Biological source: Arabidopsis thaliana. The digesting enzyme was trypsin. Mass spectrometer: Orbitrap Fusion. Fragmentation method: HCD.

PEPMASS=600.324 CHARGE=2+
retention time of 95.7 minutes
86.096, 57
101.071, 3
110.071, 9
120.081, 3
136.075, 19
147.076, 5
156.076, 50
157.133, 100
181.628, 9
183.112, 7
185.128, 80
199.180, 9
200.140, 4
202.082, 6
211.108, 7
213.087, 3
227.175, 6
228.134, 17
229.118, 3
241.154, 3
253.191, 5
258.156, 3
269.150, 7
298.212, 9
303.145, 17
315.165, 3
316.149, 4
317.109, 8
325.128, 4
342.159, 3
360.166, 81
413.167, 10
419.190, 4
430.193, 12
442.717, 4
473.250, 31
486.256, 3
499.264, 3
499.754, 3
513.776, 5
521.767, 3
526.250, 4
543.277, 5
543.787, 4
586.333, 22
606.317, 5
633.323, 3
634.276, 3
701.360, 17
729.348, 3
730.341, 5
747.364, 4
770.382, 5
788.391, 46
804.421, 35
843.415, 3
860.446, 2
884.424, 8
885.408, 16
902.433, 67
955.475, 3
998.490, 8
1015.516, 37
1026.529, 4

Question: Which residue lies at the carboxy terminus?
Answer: Histidine, written H.

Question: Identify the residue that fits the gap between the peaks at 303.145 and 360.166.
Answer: For a gap of 57.021, the match is glycine (G), with residue mass 57.021.

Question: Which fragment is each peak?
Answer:
y(1) +H: 156.076
y(2) +F: 303.145
y(3) +G: 360.166
y(4) +I: 473.250
y(5) +L: 586.333
y(6) +D: 701.360
y(7) +S: 788.391
y(8) +N: 902.433
y(9) +L: 1015.516
b(2) +AL: 185.128
b(3) +L: 298.212
y(7)-H2O: 770.382
y(8)-H2O: 884.424
y(8)-NH3: 885.408
y(8)-H2O^2: 442.717
y(9)-NH3: 998.490
y(9)-NH3^2: 499.754
a(2): 157.133
int. LL-CO: 199.180
int. LN-CO: 200.140
int. NS: 202.082
int. LL: 227.175
int. LN: 228.134
int. DL: 229.118
int. LNS: 315.165
int. SDL: 316.149
int. NSD: 317.109
int. LNSD: 430.193
imm. L/I: 86.096
imm. H: 110.071
imm. F: 120.081

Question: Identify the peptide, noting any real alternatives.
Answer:
  ALLNSDLIGFH | almost certain, 99%

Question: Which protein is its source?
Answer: Alpha,alpha-trehalose-phosphate synthase [UDP-forming] 6 (TPS6, Q94AH8), residues 259 to 269 (other genes whose proteins hold it: 3).

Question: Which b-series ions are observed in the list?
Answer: b2 and b3.